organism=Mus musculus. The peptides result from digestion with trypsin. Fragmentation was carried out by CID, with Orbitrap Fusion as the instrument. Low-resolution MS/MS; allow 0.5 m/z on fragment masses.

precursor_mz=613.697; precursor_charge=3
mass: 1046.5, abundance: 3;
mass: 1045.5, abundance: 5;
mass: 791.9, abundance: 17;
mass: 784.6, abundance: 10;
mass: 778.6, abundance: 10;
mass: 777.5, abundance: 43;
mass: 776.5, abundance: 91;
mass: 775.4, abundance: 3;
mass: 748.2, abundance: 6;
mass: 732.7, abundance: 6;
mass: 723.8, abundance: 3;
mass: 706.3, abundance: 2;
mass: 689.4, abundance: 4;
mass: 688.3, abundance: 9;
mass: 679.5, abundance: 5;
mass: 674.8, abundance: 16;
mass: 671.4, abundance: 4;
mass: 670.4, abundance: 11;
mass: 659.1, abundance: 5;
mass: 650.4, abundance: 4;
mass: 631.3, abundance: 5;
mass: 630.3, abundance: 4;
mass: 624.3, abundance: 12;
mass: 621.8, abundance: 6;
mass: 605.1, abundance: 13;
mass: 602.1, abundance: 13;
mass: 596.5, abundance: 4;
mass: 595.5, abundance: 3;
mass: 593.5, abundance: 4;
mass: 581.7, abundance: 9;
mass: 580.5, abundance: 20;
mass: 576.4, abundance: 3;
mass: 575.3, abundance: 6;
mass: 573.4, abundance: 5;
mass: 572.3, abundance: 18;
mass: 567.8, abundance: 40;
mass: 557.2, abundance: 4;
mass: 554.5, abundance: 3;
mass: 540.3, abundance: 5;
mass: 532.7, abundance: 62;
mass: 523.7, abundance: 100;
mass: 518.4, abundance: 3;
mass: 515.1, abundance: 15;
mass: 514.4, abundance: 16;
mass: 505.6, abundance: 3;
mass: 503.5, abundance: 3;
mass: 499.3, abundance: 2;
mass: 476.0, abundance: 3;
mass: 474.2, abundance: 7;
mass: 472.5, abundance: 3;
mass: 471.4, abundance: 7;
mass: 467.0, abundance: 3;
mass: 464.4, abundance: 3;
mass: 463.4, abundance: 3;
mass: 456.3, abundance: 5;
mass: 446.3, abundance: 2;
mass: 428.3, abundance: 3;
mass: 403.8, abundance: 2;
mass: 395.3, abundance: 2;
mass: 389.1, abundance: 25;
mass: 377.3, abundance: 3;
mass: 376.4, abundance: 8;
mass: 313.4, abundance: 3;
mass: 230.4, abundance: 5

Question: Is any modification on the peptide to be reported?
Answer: Modified: yes (a TMT 6/10/11-plex tag on K7 and a TMT 6/10/11-plex tag on K12).

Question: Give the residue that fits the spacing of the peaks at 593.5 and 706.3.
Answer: Subtraction gives 112.8, which matches the residue mass of leucine or isoleucine (L/I) (113.1).

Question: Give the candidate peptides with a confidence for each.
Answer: EQSFTIK(tmt)PVGFK(tmt)
Estimated probability: 99%

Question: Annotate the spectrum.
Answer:
y1 376.4
y1 iso1 377.3
y5(2+) 389.1
b7-H2O(2+) or y2 523.7
b7(2+) 532.7
y6(2+) 567.8
b8-H2O(2+) or b8-NH3(2+) 572.3
y3 580.5
b5 593.5
y7(2+) 624.3
b10(2+) 659.1
y8(2+) 674.8
y4 679.5
b6-H2O 688.3
b6-H2O iso1 689.4
b6 706.3
b11(2+) 732.7
y9(2+) 748.2
y5 776.5
y5 iso1 777.5
y10(2+) 791.9

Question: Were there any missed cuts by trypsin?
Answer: It has none.